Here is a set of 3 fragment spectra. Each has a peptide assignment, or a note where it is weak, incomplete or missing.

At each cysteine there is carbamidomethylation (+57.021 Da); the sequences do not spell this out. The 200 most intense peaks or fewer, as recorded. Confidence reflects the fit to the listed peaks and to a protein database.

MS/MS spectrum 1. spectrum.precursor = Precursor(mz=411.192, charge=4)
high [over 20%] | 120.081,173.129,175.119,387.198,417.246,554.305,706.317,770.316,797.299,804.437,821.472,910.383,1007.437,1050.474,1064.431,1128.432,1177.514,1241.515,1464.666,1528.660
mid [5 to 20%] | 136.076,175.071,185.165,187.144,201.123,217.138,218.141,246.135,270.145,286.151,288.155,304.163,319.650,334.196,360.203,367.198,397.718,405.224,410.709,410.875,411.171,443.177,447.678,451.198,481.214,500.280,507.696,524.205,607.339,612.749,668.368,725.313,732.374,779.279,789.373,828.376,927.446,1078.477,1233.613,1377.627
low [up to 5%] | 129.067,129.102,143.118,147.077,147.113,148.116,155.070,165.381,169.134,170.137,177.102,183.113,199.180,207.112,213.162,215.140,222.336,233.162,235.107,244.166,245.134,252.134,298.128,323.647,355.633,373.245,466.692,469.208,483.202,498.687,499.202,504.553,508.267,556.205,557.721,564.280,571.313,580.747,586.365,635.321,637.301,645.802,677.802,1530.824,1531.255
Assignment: LSSLLNEDPAIM(+15.99)ER with a calcium ion in place of two protons (+37.947 Da) (unlocalised) [probable]
Peak labels:
- 1528.660: y13
- 175.119: y1
- 910.383: b8
- 1128.432: y9
- 1241.515: y10
- 173.129: a2
- 1177.514: y10-CH4SO
- 1007.437: b9
- 1464.666: y13-CH4SO
- 1064.431: y9-CH4SO
- 387.198: y3-CH4SO
- 1050.474: a10
- 270.145: b3-H2O
- 304.163: y2
- 451.198: y3
- 1078.477: b10
- 668.368: y6-CH4SO
- 732.374: y6
- 201.123: b2
- 1377.627: y12-CH4SO
- 500.280: y4-CH4SO
- 286.151: y2-H2O
- 288.155: b3
- 612.749: y10-NH3 2+
- 443.177: y7 2+
- 507.696: y8 2+
- 564.280: y4
- 677.802: y11 2+
- 556.205: y9-NH3 2+
- 183.113: b2-H2O
- 635.321: y5
- 498.687: y8-H2O 2+
- 645.802: y11-CH4SO 2+

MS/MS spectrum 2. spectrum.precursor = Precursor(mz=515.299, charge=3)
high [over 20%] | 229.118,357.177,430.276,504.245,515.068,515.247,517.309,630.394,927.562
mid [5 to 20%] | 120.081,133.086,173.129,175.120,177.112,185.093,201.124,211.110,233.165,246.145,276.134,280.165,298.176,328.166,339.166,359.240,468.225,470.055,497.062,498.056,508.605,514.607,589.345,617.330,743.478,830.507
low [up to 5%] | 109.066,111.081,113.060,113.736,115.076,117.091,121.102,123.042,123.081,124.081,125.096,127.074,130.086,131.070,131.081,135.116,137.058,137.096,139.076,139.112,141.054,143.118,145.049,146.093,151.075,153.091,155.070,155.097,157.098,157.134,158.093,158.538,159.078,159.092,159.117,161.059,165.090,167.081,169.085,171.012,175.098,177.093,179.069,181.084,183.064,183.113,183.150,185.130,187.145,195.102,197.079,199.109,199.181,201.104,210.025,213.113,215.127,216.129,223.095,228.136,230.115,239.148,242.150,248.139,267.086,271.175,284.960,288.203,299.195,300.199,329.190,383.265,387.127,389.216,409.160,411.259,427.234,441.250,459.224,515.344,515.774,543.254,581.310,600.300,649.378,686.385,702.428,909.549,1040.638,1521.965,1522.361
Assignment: (+27.99)-SLQFLPSIISAALR [likely]; else S(+27.99)LQFLPSIISAALR [unlikely]
Peak labels under the best match:
- 517.309: y5
- 927.562: y9
- 630.394: y6
- 504.245: b4
- 357.177: b3
- 229.118: b2
- 430.276: y4
- 201.124: a2
- 617.330: b5
- 359.240: y3
- 830.507: y8
- 175.120: y1
- 339.166: b3-H2O
- 185.093: PS internal
- 211.110: b2-H2O
- 120.081: imm. F
- 298.176: LPS internal
- 280.165: LPS-H2O internal
- 743.478: y7
- 276.134: QF internal
- 389.216: LQF internal
- 157.098: PS-CO internal
- 271.175: y2-NH3
- 167.081: PS-H2O internal
- 288.203: y2
- 248.139: QF-CO internal
- 411.259: LPSI internal
- 157.134: AL-CO internal
- 242.150: LQ internal
- 230.115: SAA internal
- 159.078: SA internal
- 131.081: SA-CO internal
- 185.130: AL internal
- 158.093: y1-NH3
- 600.300: b5-NH3
- 1040.638: y10
- 909.549: y9-H2O

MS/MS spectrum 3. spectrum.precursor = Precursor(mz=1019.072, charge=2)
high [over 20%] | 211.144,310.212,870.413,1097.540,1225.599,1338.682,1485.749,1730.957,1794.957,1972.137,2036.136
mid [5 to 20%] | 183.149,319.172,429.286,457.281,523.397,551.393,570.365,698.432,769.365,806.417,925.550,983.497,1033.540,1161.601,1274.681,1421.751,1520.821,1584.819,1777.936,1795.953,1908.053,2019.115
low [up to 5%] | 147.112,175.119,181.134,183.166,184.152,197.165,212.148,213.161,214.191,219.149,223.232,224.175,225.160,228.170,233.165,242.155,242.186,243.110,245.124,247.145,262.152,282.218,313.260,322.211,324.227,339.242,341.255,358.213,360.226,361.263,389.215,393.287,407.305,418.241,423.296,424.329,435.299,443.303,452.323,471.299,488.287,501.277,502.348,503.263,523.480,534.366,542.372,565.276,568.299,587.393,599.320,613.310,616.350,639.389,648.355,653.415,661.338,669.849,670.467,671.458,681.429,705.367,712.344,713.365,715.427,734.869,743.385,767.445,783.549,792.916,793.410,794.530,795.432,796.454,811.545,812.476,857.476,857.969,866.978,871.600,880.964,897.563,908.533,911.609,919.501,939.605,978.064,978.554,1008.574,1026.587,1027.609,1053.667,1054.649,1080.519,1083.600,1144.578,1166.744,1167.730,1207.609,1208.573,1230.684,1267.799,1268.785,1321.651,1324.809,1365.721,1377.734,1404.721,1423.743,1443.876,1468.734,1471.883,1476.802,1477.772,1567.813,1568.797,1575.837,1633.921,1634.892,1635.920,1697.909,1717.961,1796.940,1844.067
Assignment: KIPLVFLQNITGFM(+15.99)VGSR as its M+1 isotope [confident]
PTMs: oxidation on M14
Molecular formula: C94H154N24O24S
Stretches of unproven order: none
Peak labels:
- 2036.136: p
- 1794.957: y16
- 1485.749: y13
- 310.212: PLV internal
- 1730.957: y16-CH4SO
- 1225.599: y11
- 870.413: y8
- 1097.540: y10
- 1338.682: y12
- 211.144: IP internal
- 1421.751: y13-CH4SO
- 457.281: PLVF internal
- 570.365: PLVFL internal
- 1584.819: y14
- 769.365: y7
- 1161.601: y11-CH4SO
- 983.497: y9
- 1274.681: y12-CH4SO
- 523.397: a5
- 1777.936: y16-NH3
- 183.149: IP-CO internal
- 1795.953: y16 isotope
- 806.417: y8-CH4SO
- 1033.540: y10-CH4SO
- 319.172: y3
- 1520.821: y14-CH4SO
- 551.393: b5
- 1908.053: y17
- 565.276: y5
- 242.186: b2
- 418.241: y4
- 811.545: b7
- 1208.573: y11-NH3
- 705.367: y7-CH4SO
- 919.501: y9-CH4SO
- 939.605: b8
- 534.366: b5-NH3
- 1697.909: y15
- 783.549: a7
- 452.323: b4
- 175.119: y1
- 324.227: IPL internal
- 712.344: y6
- 501.277: y5-CH4SO
- 424.329: a4
- 423.296: IPLV internal
- 1468.734: y13-NH3
- 214.191: a2
- 212.148: IP internal isotope
- 224.175: b2-H2O
- 360.226: LVF internal
- 247.145: VF internal
- 681.429: b6-NH3
- 262.152: y2
- 435.299: b4-NH3
- 911.609: a8
- 792.916: y14 2+
- 339.242: b3
- 225.160: b2-NH3
- 1080.519: y10-NH3
- 1321.651: y12-NH3
- 219.149: VF-CO internal
- 1717.961: b15
- 488.287: VFLQ internal
- 503.263: FLQN internal
- 734.869: y13-NH3 2+
- 743.385: y13 2+
- 322.211: b3-NH3
- 243.110: QN internal
- 1324.809: b12
- 184.152: IP-CO internal isotope
- 661.338: y12-NH3 2+
- 213.161: LV internal
- 669.849: y12 2+
- 245.124: y2-NH3

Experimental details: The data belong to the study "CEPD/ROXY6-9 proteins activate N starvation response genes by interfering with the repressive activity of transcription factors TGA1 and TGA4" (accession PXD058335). The sample analysed here came from Arabidopsis thaliana. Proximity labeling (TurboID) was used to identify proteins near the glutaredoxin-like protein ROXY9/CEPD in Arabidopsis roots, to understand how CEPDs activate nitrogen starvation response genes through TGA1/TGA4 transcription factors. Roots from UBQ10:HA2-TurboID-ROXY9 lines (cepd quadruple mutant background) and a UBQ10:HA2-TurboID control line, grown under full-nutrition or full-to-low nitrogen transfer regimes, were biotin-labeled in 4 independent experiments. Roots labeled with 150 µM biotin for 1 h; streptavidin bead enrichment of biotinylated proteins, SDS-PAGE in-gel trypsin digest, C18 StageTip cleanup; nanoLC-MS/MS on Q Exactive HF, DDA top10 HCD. Digestion of the proteins employed trypsin. Source instrument: Q Exactive HF. The software merged each recognised isotope cluster into one peak at charge 1.